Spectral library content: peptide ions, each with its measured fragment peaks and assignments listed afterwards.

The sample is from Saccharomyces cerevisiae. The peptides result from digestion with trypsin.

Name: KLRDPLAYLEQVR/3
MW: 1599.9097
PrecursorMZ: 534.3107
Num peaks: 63
136.076 173 immonium Y
147.113 31
159.092 134
167.081 30
170.092 11
175.119 20 y1
183.149 14
185.128 13
187.086 28
191.081 140
207.113 23
218.096 11
233.093 12
233.165 16
235.108 26
249.159 16
255.148 23
272.176 89
291.192 10
300.171 139
316.166 23
322.156 312
326.187 16
334.176 14
339.720 14
346.177 65
348.187 11
348.232 47
350.150 999
354.182 16
362.230 21 b6²⁺
371.208 109
376.166 21
383.752 26
385.220 12 y3-NH3
397.749 27 b7²⁺
402.247 26 y3
405.214 35
421.188 26
429.764 13
445.225 28
463.235 189
465.284 20
479.280 19 b8²⁺
489.249 13
506.275 13
508.276 16
513.314 36 b4
531.290 108 y4
637.321 22
644.373 104 y5
695.459 10 a6
723.453 19 b6
736.917 15 y12²⁺
738.369 14
766.493 15 a7
794.490 39 b7
807.435 85 y6
825.398 12
878.474 82 y7
957.554 23 b8
983.481 22
1088.608 12 y9
ID confidence: 0.99